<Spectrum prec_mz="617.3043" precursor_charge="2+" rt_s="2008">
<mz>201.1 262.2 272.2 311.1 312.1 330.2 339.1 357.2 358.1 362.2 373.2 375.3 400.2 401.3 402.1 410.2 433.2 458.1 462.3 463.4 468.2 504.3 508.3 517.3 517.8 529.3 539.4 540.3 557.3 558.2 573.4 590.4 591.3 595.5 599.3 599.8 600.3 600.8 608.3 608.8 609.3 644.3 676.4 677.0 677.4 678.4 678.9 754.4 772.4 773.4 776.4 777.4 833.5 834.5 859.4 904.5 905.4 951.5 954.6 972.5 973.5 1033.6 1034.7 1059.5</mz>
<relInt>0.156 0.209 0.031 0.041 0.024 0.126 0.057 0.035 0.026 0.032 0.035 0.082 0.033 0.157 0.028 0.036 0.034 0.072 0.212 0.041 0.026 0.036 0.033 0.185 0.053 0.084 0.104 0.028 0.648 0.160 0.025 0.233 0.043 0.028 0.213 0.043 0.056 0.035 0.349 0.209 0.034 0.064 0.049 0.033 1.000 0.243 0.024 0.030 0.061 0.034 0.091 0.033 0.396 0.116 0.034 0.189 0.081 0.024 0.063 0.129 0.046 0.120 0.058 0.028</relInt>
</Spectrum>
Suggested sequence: AEEAGVSQSLSR
Estimated confidence: secure, 99%
Calculated monoisotopic mass: 1232.5997 Da
Precursor mass error: -4.6 ppm
From protein: SecA DEAD-like N-terminal domain-containing protein (AB1Y20_003044, A0AB34J9Q0)
Location: 543-554
Peak identities:
- y2 +SR, 262.2
- y3 +L, 375.3
- y4 +S, 462.3
- y5 +Q, 590.4
- y6 +S, 677.4
- y7 +V, 776.4
- y8 +G, 833.5
- y9 +A, 904.5
- y10 +E, 1033.6
- y10^2+, 517.3
- b2 +AE, 201.1
- b3 +E, 330.2
- b4 +A, 401.3
- b5 +G, 458.1
- b6 +V, 557.3
- b7 +S, 644.3
- b8 +Q, 772.4
- b9 +S, 859.4
- b10 +L, 972.5
- b11 +S, 1059.5
- b6-H2O, 539.4
- b8-H2O, 754.4
- b10-H2O, 954.6
- a4, 373.2
- a6, 529.3
- precursor-H2O^2+, 608.3
- b4 M+1, 402.1
- y4 M+1, 463.4
- b6-H2O M+1, 540.3
- b6 M+1, 558.2
- y5 M+1, 591.3
- y6 M+1, 678.4
- b8 M+1, 773.4
- y7 M+1, 777.4
- y8 M+1, 834.5
- y9 M+1, 905.4
- b10 M+1, 973.5
- y10 M+1, 1034.7

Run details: Species sampled: Prymnesium parvum. Conditions of this sample: strain: 12B1; material: lyophilized cell pellet; extract: tryptic peptides (urea/SDS lysate). Protease: trypsin. Instrument = Orbitrap Fusion; fragmentation = CID. Fragment tolerance: 0.5 m/z.